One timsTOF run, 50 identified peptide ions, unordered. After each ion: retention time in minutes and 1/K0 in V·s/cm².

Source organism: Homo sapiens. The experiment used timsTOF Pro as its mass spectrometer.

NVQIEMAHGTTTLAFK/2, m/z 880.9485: 55.3 min, 1/K0 1.130
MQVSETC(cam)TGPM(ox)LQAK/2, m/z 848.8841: 39.5 min, 1/K0 1.051
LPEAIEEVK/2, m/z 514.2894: 43.1 min, 1/K0 0.842
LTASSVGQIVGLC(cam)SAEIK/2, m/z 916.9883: 72.2 min, 1/K0 1.139
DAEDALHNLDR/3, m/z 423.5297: 40.0 min, 1/K0 0.766
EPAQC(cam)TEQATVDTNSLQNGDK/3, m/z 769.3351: 37.5 min, 1/K0 0.985
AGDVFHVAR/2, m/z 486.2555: 28.8 min, 1/K0 0.831
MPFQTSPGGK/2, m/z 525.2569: 32.4 min, 1/K0 0.870
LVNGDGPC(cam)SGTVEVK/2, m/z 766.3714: 35.5 min, 1/K0 1.002
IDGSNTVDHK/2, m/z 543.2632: 7.2 min, 1/K0 0.861
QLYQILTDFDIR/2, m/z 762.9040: 89.9 min, 1/K0 1.023
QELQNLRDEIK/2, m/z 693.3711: 39.1 min, 1/K0 0.993
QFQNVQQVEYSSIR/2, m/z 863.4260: 49.1 min, 1/K0 1.075
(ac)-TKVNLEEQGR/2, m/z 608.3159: 24.8 min, 1/K0 0.905
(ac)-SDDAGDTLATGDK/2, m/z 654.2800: 35.6 min, 1/K0 0.959
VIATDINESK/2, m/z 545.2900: 28.2 min, 1/K0 0.850
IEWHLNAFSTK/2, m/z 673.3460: 57.1 min, 1/K0 0.974
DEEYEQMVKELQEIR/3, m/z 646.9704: 61.1 min, 1/K0 0.828
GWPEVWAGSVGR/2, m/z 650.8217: 67.4 min, 1/K0 0.910
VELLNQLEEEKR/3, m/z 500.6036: 48.5 min, 1/K0 0.807
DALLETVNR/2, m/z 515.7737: 43.3 min, 1/K0 0.835
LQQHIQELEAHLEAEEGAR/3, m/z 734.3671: 50.4 min, 1/K0 0.972
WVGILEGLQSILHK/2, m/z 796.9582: 96.6 min, 1/K0 1.092
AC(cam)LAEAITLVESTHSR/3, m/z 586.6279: 65.0 min, 1/K0 0.904
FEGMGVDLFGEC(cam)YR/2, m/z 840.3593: 79.0 min, 1/K0 1.059
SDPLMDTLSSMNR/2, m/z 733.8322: 69.0 min, 1/K0 0.979
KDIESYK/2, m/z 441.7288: 10.5 min, 1/K0 0.801
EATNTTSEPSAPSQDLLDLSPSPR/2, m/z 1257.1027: 66.2 min, 1/K0 1.323
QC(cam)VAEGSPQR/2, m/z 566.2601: 14.8 min, 1/K0 0.862
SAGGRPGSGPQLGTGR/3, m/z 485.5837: 19.1 min, 1/K0 0.764
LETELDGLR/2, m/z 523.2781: 46.3 min, 1/K0 0.861
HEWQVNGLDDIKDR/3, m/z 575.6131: 43.7 min, 1/K0 0.865
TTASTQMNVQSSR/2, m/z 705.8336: 21.8 min, 1/K0 0.964
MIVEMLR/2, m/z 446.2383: 51.7 min, 1/K0 0.828
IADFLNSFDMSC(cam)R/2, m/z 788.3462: 77.8 min, 1/K0 1.030
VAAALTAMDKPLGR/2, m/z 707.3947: 46.1 min, 1/K0 1.042
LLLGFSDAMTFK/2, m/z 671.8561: 82.1 min, 1/K0 0.972
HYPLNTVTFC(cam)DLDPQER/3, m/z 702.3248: 62.2 min, 1/K0 0.910
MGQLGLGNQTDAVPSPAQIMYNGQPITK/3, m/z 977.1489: 79.8 min, 1/K0 1.054
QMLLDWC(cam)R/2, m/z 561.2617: 61.5 min, 1/K0 0.896
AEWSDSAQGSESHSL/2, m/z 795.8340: 37.6 min, 1/K0 1.014
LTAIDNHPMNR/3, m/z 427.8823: 26.6 min, 1/K0 0.770
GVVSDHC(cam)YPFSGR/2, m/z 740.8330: 38.3 min, 1/K0 0.998
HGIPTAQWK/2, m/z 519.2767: 28.7 min, 1/K0 0.847
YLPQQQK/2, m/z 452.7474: 15.3 min, 1/K0 0.810
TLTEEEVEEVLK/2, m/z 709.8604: 65.1 min, 1/K0 1.003
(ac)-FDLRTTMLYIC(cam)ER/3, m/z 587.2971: 55.5 min, 1/K0 0.811
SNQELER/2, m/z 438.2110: 4.0 min, 1/K0 0.774
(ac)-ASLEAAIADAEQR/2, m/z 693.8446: 59.1 min, 1/K0 1.038
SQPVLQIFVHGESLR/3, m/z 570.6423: 66.9 min, 1/K0 0.876